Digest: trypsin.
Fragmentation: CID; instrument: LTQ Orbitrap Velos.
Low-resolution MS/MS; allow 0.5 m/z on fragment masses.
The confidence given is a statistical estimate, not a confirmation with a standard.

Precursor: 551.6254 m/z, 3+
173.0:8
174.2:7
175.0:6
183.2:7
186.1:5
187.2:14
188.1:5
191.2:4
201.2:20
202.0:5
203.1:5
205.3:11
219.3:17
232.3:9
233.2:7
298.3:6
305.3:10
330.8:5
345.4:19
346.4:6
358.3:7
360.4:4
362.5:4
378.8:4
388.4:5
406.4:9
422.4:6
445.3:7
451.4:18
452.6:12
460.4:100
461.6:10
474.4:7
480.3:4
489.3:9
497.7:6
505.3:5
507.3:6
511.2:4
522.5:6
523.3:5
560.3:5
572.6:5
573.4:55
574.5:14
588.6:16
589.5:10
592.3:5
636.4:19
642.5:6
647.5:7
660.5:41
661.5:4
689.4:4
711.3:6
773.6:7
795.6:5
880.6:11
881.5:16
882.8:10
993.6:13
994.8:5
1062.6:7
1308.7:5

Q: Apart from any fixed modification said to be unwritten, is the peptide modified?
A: The answer is yes: an iTRAQ 8-plex tag on the N-terminus.

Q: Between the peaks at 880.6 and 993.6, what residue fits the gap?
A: The gap is 113.0, which matches leucine or isoleucine (L/I), residue mass 113.1.

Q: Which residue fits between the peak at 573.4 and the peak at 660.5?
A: It works out to 87.1, which fits serine (S) (residue mass 87.0).

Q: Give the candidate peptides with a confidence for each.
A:
  [+304.2054]-TTEEDLSIDIGR, 0.99

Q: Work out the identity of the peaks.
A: y4+ = 460.4 | y5+ = 573.4 | y6+ = 660.5 | y3+ = 345.4 | b3+ = 636.4 | b8-H2O++ = 588.6 | y5+ isotope = 574.5 | b6+ = 993.6 | b5+ = 880.6 | y4+ isotope = 461.6 | y2+ = 232.3 | b1+ = 406.4 | b2-H2O+ = 489.3 | b7-H2O+ = 1062.6 | y7+ = 773.6 | b2+ = 507.3 | y6++ = 330.8 | b9+ = 1308.7 | y6+ isotope = 661.5

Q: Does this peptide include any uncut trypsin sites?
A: No.

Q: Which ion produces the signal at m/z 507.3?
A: m/z 507.3 is identified as b2+, representing the first 2 residues (TT), charge 1+.